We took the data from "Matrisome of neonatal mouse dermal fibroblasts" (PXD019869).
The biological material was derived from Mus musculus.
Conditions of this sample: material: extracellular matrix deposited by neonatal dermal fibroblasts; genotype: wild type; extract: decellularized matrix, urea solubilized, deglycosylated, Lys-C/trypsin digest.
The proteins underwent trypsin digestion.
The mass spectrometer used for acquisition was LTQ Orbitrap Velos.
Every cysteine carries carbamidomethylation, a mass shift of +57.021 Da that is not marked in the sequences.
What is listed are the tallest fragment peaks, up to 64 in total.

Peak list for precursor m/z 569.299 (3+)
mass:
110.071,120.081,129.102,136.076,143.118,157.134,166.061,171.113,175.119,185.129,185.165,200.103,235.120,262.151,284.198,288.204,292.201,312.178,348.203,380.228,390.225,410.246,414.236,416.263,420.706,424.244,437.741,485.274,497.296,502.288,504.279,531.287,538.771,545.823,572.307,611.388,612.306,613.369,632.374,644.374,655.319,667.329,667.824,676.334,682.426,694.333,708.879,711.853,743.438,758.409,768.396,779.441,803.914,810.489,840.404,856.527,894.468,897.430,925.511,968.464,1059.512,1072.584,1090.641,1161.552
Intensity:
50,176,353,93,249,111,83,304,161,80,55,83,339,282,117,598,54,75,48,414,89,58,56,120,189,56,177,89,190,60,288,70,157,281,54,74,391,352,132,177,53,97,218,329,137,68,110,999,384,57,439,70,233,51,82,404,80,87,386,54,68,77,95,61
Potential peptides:
#1 VAIAQFSDDVRLESR (very high)
Modifications: none
Formula: C73H120N22O25
Matched intensity: 47%
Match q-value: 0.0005
Protein: Collagen alpha-3(VI) chain (Col6a3, E9PWQ3)
Protein's organism: Mus musculus
Observed mass: 1704.875 Da
Residues whose order the peaks leave open: S7-D8, V10-R11, L12-E13
Ions assigned: 175.119 -> y1, 262.151 -> y2, 504.279 -> y4, 380.228 -> y6^2+, 437.741 -> y7^2+, 538.771 -> y9^2+, 612.306 -> y10^2+, 676.334 -> y11^2+, 711.853 -> y12^2+, 768.396 -> y13^2+, 803.914 -> y14^2+, 171.113 -> b2, 284.198 -> b3, 1059.512 -> y9-NH3, 667.329 -> y11-H2O^2+, 667.824 -> y11-NH3^2+, 143.118 -> a2, 157.134 -> internal AI-CO, 185.129 -> internal AI, 200.103 -> internal AQ, 120.081 -> imm(F)
Looks chimeric with: KAGKLDPHLVLDQLR (3+, m/z 568.34): 288.204 -> y2, 416.263 -> y3, 531.287 -> y4, 613.369 -> b6, 644.374 -> y5, 743.438 -> y6, 856.527 -> y7, 1090.641 -> y9